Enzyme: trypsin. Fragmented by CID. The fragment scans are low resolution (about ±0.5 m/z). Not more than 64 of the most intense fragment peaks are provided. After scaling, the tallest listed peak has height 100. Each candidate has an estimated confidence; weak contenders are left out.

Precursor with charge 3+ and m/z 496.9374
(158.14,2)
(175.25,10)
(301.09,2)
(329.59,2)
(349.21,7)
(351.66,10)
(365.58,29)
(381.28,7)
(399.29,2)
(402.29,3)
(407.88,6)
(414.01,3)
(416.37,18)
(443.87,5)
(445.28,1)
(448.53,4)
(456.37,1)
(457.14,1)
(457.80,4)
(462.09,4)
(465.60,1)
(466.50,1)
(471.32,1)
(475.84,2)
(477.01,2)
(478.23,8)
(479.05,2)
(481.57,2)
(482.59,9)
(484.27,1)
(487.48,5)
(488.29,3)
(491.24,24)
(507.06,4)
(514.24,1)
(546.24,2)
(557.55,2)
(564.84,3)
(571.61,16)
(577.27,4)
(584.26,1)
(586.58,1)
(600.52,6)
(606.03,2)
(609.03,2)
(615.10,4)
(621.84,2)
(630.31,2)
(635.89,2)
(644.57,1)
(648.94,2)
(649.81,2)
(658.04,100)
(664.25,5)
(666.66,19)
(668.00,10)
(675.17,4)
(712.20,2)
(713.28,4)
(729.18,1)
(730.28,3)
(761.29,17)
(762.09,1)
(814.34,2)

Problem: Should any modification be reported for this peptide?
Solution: Yes, record a TMT 6/10/11-plex tag on the N-terminus.

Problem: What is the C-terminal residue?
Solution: Arginine (R)

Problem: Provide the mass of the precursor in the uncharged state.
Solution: A neutral mass of 1487.790 Da follows from (m/z − 1.00728) × 3.

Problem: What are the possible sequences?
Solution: [TMT6plex]-SQTERPVTADR
P(correct): 99%

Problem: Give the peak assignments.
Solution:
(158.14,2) ?
(175.25,10) y1
(301.09,2) ?
(329.59,2) y6^2
(349.21,7) ?
(351.66,10) ?
(365.58,29) ?
(381.28,7) ?
(399.29,2) ?
(402.29,3) ?
(407.88,6) ?
(414.01,3) ?
(416.37,18) b5^2
(443.87,5) ?
(445.28,1) ?
(448.53,4) ?
(456.37,1) ?
(457.14,1) ?
(457.80,4) ?
(462.09,4) y4
(465.60,1) ?
(466.50,1) ?
(471.32,1) ?
(475.84,2) ?
(477.01,2) ?
(478.23,8) ?
(479.05,2) ?
(481.57,2) ?
(482.59,9) ?
(484.27,1) ?
(487.48,5) ?
(488.29,3) ?
(491.24,24) prec-18^3
(507.06,4) ?
(514.24,1) ?
(546.24,2) ?
(557.55,2) ?
(564.84,3) b8^2
(571.61,16) ?
(577.27,4) ?
(584.26,1) ?
(586.58,1) ?
(600.52,6) ?
(606.03,2) ?
(609.03,2) ?
(615.10,4) ?
(621.84,2) ?
(630.31,2) ?
(635.89,2) ?
(644.57,1) ?
(648.94,2) ?
(649.81,2) ?
(658.04,100) b10^2 or y6
(664.25,5) ?
(666.66,19) ?
(668.00,10) ?
(675.17,4) b4
(712.20,2) ?
(713.28,4) ?
(729.18,1) ?
(730.28,3) ?
(761.29,17) ?
(762.09,1) ?
(814.34,2) ?